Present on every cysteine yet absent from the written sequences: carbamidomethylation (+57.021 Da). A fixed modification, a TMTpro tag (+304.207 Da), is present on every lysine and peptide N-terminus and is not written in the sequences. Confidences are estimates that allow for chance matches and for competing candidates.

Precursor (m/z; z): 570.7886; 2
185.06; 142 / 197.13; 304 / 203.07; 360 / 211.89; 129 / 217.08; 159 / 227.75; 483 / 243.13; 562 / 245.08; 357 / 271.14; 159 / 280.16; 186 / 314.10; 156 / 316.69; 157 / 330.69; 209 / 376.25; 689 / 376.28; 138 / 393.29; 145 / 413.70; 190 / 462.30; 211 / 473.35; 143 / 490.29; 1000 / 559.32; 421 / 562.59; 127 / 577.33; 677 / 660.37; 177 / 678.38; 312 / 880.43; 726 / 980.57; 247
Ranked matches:
#1 ANSTSDEL | near certain, 98%
Modified residues: only the fixed ones | Formula: C40[13C]7H78N10[15N]2O20 | Theoretical neutral mass: 1139.5631 Da | Mass error: -0.4 ppm | Matched intensity: 66% | Bond coverage: 5 of 7 | Protein: Multiple inositol polyphosphate phosphatase 1 (MINPP1, Q9UNW1) | Position in protein: 480-487 | Measured neutral mass: 1139.563 Da | Residues the ladder does not order: S5-D6, E7-L8
Peak annotations: 376.25: b1 +A, 490.29: b2 +N, 577.33: b3 +S, 678.38: b4 +T, 880.43: b6 +SD, 243.13: y2-H2O, 559.32: b3-H2O, 462.30: a2, 185.06: internal SD-H2O, 203.07: internal SD, 217.08: internal DE-CO, 245.08: internal DE

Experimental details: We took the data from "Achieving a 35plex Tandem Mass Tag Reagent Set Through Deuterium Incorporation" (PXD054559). Sampled organism(s): Homo sapiens. Experimental condition: material: cells. Protein digestion was performed with trypsin. Acquired with HCD fragmentation.